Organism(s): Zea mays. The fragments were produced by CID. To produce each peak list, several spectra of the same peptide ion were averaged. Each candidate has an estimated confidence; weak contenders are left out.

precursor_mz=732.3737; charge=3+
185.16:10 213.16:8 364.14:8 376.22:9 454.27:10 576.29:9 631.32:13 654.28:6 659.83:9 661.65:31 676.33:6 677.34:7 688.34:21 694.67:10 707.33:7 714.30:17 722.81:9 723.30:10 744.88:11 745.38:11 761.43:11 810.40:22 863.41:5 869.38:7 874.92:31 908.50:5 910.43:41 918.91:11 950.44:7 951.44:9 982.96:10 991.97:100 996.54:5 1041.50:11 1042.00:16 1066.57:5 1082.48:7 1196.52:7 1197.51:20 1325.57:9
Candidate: LVYAEMLGHDASFGHIHAVK
Est. probability: 0.99
Other possibilities: n/a
Chemical formula: C100H151N27O27S; Calculated mass: 2194.0993 Da; Share of listed intensity explained: 73%; Backbone bonds with an ion: 12 of 19
Labelled peaks:
185.16 10 a2
213.16 8 b2
364.14 8 YAE internal
376.22 9 b3
454.27 10 y4
576.29 9 b5
631.32 13 unassigned
654.28 6 unassigned
659.83 9 y12++
661.65 31 y18+++
676.33 6 unassigned
677.34 7 unassigned
688.34 21 y13++
694.67 10 y19+++
707.33 7 b6
714.30 17 unassigned
722.81 9 unassigned
723.30 10 unassigned
744.88 11 y14++
745.38 11 y14++ isotope
761.43 11 y7
810.40 22 y15++
863.41 5 unassigned
869.38 7 unassigned
874.92 31 y16++
908.50 5 y8
910.43 41 y17++
918.91 11 unassigned
950.44 7 unassigned
951.44 9 unassigned
982.96 10 y18-H2O++
991.97 100 y18++
996.54 5 unassigned
1041.50 11 y19++
1042.00 16 y19++ isotope
1066.57 5 y10
1082.48 7 unassigned
1196.52 7 unassigned
1197.51 20 unassigned
1325.57 9 unassigned